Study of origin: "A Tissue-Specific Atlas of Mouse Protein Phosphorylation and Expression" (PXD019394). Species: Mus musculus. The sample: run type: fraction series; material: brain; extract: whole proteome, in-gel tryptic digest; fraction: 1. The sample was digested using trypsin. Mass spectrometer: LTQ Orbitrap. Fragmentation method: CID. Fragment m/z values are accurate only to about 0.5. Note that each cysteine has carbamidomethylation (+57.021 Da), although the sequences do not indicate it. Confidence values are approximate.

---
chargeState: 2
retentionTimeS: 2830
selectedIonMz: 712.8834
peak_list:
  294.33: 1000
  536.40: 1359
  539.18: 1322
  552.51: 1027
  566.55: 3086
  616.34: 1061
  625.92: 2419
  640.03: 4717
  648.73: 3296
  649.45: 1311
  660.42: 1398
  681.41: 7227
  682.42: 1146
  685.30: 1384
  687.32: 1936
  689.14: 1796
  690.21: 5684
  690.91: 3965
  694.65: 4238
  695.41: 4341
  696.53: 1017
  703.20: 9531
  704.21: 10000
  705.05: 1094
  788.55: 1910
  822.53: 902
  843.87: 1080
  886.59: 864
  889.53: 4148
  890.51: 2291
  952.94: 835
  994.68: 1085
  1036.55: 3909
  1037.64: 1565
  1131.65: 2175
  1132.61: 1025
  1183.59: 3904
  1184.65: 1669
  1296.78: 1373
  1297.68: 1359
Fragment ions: {"y2": 294.33, "y5": 616.34, "y6": 687.32, "y7": 788.55, "y8": 889.53, "y9": 1036.55, "y10": 1183.59, "y11": 1296.78, "y11 2+": 648.73, "b4": 536.40, "b9": 994.68, "b10": 1131.65, "b10 2+": 566.55, "b11 2+ or y11-H2O 2+": 640.03, "parent-H2O 2+": 704.21, "y8 13C": 890.51, "y9 13C": 1037.64, "b10 13C": 1132.61, "y10 13C": 1184.65, "y11 13C": 1297.68}
ID: KLFFTTANAHFK [0.90]
Mods: none
Formula: C69H101N17O16
Calculated monoisotopic mass: 1423.7612 Da
Share of listed intensity explained: 50%
Organism: Mus musculus
Residues the ladder does not order: N8-A9, F11-K12